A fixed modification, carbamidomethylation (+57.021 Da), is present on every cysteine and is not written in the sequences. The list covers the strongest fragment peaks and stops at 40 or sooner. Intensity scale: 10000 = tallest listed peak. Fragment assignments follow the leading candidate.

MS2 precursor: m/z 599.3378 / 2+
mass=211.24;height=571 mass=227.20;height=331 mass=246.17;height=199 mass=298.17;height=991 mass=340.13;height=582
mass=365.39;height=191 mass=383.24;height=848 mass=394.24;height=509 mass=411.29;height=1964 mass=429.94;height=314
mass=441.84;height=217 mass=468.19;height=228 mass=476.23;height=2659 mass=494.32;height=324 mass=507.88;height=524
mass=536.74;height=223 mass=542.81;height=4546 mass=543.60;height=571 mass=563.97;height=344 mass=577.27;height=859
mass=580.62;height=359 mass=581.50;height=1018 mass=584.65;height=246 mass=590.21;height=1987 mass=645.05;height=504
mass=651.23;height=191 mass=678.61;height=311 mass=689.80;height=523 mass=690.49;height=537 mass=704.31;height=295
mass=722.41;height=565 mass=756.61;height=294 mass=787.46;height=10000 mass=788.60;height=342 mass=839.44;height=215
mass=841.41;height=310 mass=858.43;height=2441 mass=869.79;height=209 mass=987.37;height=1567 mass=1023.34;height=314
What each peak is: y4 (476.23), y5 (577.27), y6 (690.49), y7 (787.46), y8 (858.43), y9 (987.37), y9^2 (494.32), y10^2 (542.81), b2 (211.24), b3 (340.13), b4 (411.29), b7 (722.41), y8-17 (841.41), b7-18 (704.31), a4 (383.24), p-18^2 (590.21), y7+i (788.60)
Proposed sequence: LPEAPLTPGFR, 99%
Modifications: none
Precursor mass error: +4.7 ppm
Share of listed intensity explained: 77%
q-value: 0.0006
Precursor neutral mass: 1196.661 Da

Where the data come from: In terms of species, the sample is from Oryza sativa. Experimental condition: material: undifferentiated cultured cells; extract: tryptic digest; fraction: IEF fraction 4. Enzymatic digestion was performed using trypsin. The instrument in this experiment was LTQ Orbitrap. Fragment masses are of low resolution, good to about 0.5 m/z.